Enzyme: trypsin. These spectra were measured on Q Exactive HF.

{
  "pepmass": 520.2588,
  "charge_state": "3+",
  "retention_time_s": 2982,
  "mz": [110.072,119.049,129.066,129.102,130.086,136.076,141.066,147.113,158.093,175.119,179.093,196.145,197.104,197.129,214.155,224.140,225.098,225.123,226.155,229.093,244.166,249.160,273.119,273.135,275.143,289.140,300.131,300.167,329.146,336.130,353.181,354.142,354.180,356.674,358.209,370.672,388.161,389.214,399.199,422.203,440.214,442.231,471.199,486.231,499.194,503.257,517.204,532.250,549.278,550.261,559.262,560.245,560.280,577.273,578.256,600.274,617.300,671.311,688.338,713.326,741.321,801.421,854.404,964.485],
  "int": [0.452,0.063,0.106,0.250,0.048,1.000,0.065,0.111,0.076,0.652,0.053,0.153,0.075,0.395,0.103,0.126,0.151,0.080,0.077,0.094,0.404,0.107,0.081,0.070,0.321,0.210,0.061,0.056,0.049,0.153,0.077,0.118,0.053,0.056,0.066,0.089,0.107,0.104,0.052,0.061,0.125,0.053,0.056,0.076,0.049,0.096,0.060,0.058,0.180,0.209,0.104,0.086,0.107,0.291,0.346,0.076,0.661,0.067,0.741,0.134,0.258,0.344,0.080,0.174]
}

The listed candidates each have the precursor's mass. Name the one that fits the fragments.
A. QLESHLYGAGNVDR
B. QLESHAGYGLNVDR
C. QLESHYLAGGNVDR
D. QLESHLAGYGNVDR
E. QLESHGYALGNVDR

C, QLESHYLAGGNVDR. Tally of matched b and y ions: 6 for A, 4 for B, 8 for C, 5 for D and 5 for E.

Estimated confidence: 99%
Peak labels: 110.072 (immonium H), 129.066 (internal AG), 136.076 (immonium Y), 158.093 (y1-17), 175.119 (y1), 197.104 (internal SH-28), 214.155 (a2), 224.140 (b2-18), 225.098 (internal SH), 225.123 (b2-17), 229.093 (internal GGN), 273.119 (y2-17), 289.140 (b5-18^2), 300.131 (internal AGGN), 329.146 (internal NVD), 336.130 (internal ESH-18), 353.181 (b3-18), 354.142 (internal ESH), 370.672 (b6-18^2), 388.161 (internal SHY), 389.214 (y3), 440.214 (b4-18), 486.231 (y4-17), 503.257 (y4), 517.204 (internal ESHY), 560.280 (y5), 577.273 (b5-18), 578.256 (b5-17), 600.274 (y6-17), 617.300 (y6), 671.311 (y7-17), 688.338 (y7), 741.321 (b6-17), 801.421 (y8), 854.404 (b7-17), 964.485 (y9)